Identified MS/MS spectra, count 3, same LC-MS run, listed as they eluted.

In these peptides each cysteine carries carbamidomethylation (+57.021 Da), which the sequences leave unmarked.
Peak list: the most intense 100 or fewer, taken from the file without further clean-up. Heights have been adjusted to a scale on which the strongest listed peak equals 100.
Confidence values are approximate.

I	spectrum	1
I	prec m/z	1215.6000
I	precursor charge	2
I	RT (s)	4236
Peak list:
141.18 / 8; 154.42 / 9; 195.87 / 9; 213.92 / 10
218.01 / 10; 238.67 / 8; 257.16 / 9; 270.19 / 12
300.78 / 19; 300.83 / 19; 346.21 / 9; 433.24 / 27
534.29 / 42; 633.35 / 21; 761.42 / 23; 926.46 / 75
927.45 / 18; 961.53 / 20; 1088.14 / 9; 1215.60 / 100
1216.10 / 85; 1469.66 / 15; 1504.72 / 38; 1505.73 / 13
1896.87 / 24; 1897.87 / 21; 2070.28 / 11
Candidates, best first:
#1 RIPEEVSDHNYESIQVTSAQK (very likely, 90%)
Interpreted peaks: 346.21 y3, 433.24 y4, 534.29 y5, 633.35 y6, 761.42 y7, 961.53 y9, 1504.72 y13, 270.19 b2, 926.46 b8, 1469.66 b12, 257.16 y2-H2O, 1215.60 parent++, 1216.10 parent++ isotope, 1505.73 y13 isotope

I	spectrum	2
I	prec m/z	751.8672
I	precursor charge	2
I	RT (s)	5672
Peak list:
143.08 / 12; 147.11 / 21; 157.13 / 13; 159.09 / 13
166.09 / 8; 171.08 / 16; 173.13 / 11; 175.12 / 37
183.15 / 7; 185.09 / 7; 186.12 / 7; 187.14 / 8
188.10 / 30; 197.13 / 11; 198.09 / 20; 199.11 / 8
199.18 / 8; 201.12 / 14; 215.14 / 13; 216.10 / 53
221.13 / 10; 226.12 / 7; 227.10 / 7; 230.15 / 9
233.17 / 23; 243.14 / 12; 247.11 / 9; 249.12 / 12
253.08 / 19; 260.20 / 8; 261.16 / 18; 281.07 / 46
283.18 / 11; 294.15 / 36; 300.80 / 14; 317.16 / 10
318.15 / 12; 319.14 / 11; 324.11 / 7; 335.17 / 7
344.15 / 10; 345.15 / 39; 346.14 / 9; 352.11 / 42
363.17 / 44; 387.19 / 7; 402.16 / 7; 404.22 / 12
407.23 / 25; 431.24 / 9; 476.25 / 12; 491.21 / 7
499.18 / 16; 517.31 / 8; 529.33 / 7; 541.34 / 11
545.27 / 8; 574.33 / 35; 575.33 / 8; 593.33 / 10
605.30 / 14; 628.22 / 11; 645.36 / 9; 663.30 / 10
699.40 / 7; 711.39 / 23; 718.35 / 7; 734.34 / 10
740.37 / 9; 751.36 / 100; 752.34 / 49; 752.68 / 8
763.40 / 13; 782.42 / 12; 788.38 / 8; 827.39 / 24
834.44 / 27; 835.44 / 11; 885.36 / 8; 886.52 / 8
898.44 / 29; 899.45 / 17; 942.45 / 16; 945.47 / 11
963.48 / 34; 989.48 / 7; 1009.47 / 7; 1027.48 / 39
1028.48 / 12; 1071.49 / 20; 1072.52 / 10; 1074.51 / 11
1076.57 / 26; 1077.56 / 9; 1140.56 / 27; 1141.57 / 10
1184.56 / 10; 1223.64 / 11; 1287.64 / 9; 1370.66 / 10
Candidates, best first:
#1 NTFLEASM(ox)SVIM(ox)K (near certain, 99%)
Interpreted peaks: 147.11 y1, 294.15 y2, 407.23 y3, 593.33 y5, 740.37 y6, 827.39 y7, 898.44 y8, 1027.48 y9, 1140.56 y10, 1287.64 y11, 216.10 b2, 363.17 b3, 476.25 b4, 605.30 b5, 230.15 y2-CH4SO, 529.33 y5-CH4SO, 763.40 y7-CH4SO, 834.44 y8-CH4SO, 963.48 y9-CH4SO, 1009.47 y9-H2O, 1076.57 y10-CH4SO, 1223.64 y11-CH4SO, 1370.66 y12-H2O, 198.09 b2-H2O, 345.15 b3-H2O, 346.14 b3-NH3, 188.10 a2, 335.17 a3, 835.44 y8-CH4SO isotope, 899.45 y8 isotope, 1028.48 y9 isotope, 1077.56 y10-CH4SO isotope, 1141.57 y10 isotope

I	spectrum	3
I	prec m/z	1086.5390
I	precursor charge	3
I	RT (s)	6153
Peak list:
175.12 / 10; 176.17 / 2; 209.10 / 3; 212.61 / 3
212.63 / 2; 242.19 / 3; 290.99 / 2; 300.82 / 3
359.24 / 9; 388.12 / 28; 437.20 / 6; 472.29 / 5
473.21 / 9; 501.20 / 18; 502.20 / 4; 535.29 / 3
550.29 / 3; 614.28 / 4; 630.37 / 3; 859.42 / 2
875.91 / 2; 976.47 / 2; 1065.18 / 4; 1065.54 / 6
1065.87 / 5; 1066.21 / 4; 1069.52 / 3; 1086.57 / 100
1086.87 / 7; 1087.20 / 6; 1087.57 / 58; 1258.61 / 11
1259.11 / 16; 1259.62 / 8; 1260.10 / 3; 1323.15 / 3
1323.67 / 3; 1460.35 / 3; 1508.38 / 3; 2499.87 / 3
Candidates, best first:
#1 (pyro)-QEM(ox)LLKPHSHIQVFEGAEDNLPDRDALR (very likely, 90%)
Interpreted peaks: 175.12 y1, 359.24 y3, 630.37 y5, 535.29 y9++, 859.42 y15++, 1258.61 y22++, 388.12 b3, 501.20 b4, 614.28 b5, 437.20 b4-CH4SO, 473.21 a4, 242.19 internal LK, 502.20 b4 isotope, 1259.11 y22++ isotope, 1259.62 y22++ 2nd isotope

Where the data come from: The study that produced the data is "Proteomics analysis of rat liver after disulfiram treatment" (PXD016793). In terms of species, the sample is from Rattus norvegicus. Sample conditions: strain: Sprague-Dawley; material: liver; treatment: disulfiram; dose: 100 mg/kg body weight; medium: standard diet; time: 12 weeks. Digestion enzyme: trypsin. How were the spectra acquired? On Q Exactive, using HCD.